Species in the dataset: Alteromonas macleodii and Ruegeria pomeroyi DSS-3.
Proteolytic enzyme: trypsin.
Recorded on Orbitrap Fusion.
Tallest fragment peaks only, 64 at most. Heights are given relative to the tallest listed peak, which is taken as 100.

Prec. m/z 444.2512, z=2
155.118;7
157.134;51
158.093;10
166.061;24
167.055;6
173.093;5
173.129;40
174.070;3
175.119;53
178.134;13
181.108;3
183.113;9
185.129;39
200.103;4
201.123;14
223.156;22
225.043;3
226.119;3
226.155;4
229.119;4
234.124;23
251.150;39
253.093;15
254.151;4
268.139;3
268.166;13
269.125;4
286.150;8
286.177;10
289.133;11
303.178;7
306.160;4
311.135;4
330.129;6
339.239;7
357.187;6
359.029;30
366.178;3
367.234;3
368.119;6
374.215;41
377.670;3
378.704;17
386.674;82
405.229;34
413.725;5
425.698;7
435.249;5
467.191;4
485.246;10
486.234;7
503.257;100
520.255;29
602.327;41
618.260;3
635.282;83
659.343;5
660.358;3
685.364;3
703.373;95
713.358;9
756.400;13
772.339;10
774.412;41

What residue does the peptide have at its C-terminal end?
Residue: arginine (R).

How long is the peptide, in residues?
Its length is 8 residues.

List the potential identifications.
#1 LATVEAQR	99%

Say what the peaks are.
175.119 = y(1)+ +R | 303.178 = y(2)+ +Q | 374.215 = y(3)+ +A | 503.257 = y(4)+ +E | 602.327 = y(5)+ +V | 703.373 = y(6)+ +T | 774.412 = y(7)+ +A | 185.129 = b(2)+ +LA | 286.177 = b(3)+ +T | 158.093 = y(1)-NH3+ | 286.150 = y(2)-NH3+ | 357.187 = y(3)-NH3+ | 485.246 = y(4)-H2O+ | 486.234 = y(4)-NH3+ | 685.364 = y(6)-H2O+ | 756.400 = y(7)-H2O+ | 378.704 = y(7)-H2O++ | 268.166 = b(3)-H2O+ | 367.234 = b(4)-H2O+ | 157.134 = a(2)+ | 435.249 = precursor-H2O++ | 173.093 = int(AT) | 173.129 = int(TV-CO) | 183.113 = int(TV-H2O) | 200.103 = int(AQ) | 201.123 = int(TV) | 229.119 = int(VE)
Likely interfering peptide: LHDDVMR, 2+, precursor 443.22. Ions: 251.150 = b(2)+ | 306.160 = y(2)+ | 366.178 = b(3)+ | 405.229 = y(3)+ | 520.255 = y(4)+ | 635.282 = y(5)+ | 772.339 = y(6)+